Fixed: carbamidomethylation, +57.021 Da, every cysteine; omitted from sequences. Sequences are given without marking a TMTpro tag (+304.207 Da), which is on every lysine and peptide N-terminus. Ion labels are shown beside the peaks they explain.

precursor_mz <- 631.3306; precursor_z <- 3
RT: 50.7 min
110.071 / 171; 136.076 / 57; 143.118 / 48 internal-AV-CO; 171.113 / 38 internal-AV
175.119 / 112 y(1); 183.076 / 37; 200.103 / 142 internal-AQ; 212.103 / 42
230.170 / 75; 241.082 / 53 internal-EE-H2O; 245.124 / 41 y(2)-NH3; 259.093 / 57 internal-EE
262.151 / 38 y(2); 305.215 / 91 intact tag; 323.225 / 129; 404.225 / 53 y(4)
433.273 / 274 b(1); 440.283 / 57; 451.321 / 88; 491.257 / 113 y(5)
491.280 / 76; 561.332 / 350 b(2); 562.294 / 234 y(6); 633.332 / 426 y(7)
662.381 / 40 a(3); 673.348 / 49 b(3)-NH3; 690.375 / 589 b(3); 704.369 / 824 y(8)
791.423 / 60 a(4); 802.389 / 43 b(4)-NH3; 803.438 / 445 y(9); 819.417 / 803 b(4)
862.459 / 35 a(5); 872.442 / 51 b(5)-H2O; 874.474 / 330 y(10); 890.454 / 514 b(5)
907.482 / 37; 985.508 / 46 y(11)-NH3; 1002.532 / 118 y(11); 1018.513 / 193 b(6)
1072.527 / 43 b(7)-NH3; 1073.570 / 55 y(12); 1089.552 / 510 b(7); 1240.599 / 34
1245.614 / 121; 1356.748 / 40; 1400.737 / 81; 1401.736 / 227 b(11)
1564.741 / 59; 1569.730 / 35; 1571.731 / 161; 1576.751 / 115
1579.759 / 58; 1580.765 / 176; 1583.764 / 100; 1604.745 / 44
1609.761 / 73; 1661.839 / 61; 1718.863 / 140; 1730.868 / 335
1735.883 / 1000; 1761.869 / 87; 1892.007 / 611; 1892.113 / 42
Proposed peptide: QQEEAQAVAAASAASR (prob. 99%)
PTMs: only the fixed ones; Chemical formula: C71[13C]7H131N23[15N]2O29; Calculated monoisotopic mass: 1890.9720 Da; Error: -1.1 ppm; Explained intensity: 63%; Bond coverage: 14 of 15; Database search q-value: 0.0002; Protein match: Sodium channel protein type 3 subunit alpha (Scn3a, P08104); Residues: 455-470; Taxon: Rattus norvegicus; Observed mass: 1890.970 Da

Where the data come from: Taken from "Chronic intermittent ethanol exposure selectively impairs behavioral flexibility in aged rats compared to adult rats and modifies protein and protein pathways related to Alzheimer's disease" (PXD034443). Taxon: Rattus norvegicus. Sample details: material: hippocampus; time: young adult (8 weeks old at start); tmt mix: ethanol gavage and water gavage rats; fraction: 9. Digestion: trypsin. Instrument | Q Exactive HF.